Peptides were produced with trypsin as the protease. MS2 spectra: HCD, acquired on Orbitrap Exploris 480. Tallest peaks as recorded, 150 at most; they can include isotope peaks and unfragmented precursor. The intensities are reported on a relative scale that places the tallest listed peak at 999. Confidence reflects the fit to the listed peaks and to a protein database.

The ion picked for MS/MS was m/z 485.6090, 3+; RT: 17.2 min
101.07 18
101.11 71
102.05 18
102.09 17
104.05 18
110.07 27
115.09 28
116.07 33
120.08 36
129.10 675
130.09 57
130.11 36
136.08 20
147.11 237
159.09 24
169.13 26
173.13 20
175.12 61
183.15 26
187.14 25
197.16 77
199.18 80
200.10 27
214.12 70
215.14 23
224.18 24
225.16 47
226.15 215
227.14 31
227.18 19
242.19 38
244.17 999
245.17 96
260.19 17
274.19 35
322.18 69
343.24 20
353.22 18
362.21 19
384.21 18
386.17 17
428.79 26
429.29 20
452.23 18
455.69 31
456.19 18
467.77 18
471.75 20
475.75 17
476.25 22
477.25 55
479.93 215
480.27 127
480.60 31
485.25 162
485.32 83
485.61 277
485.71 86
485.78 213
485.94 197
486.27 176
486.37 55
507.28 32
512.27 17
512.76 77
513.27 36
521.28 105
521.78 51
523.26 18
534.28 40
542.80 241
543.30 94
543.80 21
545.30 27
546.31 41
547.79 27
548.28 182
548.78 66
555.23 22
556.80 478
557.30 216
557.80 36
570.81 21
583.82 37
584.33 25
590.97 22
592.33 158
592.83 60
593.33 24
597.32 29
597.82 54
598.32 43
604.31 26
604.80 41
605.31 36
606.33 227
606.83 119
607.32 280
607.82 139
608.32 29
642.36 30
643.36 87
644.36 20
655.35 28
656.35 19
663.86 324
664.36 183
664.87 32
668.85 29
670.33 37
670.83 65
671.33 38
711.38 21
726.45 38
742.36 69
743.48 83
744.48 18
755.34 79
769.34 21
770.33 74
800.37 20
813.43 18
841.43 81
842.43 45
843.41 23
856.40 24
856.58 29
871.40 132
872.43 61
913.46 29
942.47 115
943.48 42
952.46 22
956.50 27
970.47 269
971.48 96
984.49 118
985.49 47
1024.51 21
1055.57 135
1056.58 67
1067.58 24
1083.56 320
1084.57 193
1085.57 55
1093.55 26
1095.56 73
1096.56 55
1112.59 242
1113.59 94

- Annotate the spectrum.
  147.11	y1
244.17	y2
343.24	y3
542.80	y10^2+
607.32	y11^2+
663.86	y12^2+
242.19	b2
521.28	b9^2+
1112.59	b10
556.80	b10^2+
606.33	b11^2+
129.10	y1-H2O
130.09	y1-NH3
226.15	y2-H2O
227.14	y2-NH3
597.32	y6-NH3
534.28	y10-NH3^2+
655.35	y12-NH3^2+
224.18	b2-H2O
225.16	b2-NH3
353.22	b3-H2O
384.21	b6-NH3^2+
1024.51	b9-NH3
512.27	b9-H2O^2+
512.76	b9-NH3^2+
1095.56	b10-NH3
547.79	b10-H2O^2+
548.28	b10-NH3^2+
597.82	b11-NH3^2+
101.11	a1
479.93	prec-NH3^3+
485.61	prec^3+
102.05	E immonium
159.09	W immonium
130.11	y1-H2O isotope
245.17	y2 isotope
480.27	prec-NH3^3+ isotope
480.60	prec-NH3^3+ 2nd isotope
485.94	prec^3+ isotope
521.78	b9^2+ isotope
543.30	y10^2+ isotope
543.80	y10^2+ 2nd isotope
548.78	b10-NH3^2+ isotope
557.30	b10^2+ isotope
557.80	b10^2+ 2nd isotope
598.32	b11-NH3^2+ isotope
606.83	b11^2+ isotope
607.82	y11^2+ isotope
608.32	y11^2+ 2nd isotope
664.36	y12^2+ isotope
664.87	y12^2+ 2nd isotope
1096.56	b10-NH3 isotope
1113.59	b10 isotope

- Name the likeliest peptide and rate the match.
  KLEWARGEAAVPK [99%]

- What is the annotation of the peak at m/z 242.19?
  The peak at m/z 242.19 comes from b2, that is, the first 2 residues (KL), charge 1+.

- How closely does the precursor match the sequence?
  A theoretical m/z of 485.6087 puts the error at +0.7 ppm.